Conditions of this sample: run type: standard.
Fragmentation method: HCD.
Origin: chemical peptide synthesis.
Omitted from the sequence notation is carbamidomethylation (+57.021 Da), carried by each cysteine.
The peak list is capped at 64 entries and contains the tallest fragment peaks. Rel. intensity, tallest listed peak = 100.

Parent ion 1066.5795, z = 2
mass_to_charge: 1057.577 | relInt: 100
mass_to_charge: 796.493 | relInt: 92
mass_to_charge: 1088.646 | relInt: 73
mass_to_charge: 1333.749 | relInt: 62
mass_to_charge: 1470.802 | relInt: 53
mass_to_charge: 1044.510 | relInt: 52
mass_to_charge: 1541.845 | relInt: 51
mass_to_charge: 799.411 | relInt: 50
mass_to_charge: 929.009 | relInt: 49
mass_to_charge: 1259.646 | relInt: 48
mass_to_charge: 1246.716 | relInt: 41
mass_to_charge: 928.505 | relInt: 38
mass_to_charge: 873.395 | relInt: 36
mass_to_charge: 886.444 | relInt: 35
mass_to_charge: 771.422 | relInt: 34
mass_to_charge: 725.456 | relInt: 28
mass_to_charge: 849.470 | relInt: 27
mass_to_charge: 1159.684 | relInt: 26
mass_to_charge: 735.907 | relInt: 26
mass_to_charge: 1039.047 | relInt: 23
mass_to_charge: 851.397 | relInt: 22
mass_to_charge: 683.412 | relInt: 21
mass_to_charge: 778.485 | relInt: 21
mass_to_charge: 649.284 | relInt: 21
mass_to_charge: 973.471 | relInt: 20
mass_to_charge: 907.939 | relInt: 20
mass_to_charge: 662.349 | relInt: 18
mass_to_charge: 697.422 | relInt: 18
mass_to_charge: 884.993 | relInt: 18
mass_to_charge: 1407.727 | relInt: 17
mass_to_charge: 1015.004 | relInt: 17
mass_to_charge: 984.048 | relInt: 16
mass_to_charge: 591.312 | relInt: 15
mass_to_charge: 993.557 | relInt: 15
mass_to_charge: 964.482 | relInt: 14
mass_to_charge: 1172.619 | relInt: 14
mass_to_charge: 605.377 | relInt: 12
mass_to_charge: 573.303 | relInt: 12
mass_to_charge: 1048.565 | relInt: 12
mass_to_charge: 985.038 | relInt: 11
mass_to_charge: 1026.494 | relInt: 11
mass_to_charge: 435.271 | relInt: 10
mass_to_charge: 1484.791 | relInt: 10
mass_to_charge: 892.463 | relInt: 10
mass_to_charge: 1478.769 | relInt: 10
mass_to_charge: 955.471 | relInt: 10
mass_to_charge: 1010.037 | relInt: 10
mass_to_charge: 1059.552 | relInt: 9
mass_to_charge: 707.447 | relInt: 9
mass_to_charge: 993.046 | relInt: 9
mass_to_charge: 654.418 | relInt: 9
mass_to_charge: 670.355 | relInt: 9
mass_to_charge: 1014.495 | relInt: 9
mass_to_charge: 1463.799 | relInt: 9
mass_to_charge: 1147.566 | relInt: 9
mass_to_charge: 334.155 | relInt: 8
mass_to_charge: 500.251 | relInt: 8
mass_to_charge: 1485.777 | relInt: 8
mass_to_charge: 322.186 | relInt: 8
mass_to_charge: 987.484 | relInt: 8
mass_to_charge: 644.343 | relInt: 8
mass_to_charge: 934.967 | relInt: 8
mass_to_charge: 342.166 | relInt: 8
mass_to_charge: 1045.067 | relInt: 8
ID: LYSAGVAHSSAPATTLGLLRF
Assignment confidence: 0.99
PTMs: none
Formula: C97H154N26O28
Precursor error: +0.9 ppm
Intensity explained: 59%
Bonds covered: 14 of 20
Observed mass: 2131.144 Da
Ions assigned: 1057.577 precursor-H2O^2 | 1088.646 y10 | 1333.749 y13 | 1470.802 y14 | 1044.510 b11 | 1541.845 y15 | 799.411 b8 | 929.009 y19^2 M+1 | 1246.716 y12 | 928.505 y19^2 | 886.444 b9 | 771.422 y15^2 | 849.470 y17^2 | 1159.684 y11 | 735.907 y14^2 | 973.471 b10 | 662.349 b7 | 884.993 y18^2 | 984.048 b20^2 | 591.312 b6 | 605.377 y5 | 573.303 b6-H2O | 1026.494 b11-H2O | 435.271 y3 | 955.471 b10-H2O | 1010.037 y20^2 | 322.186 y2 | 644.343 b7-H2O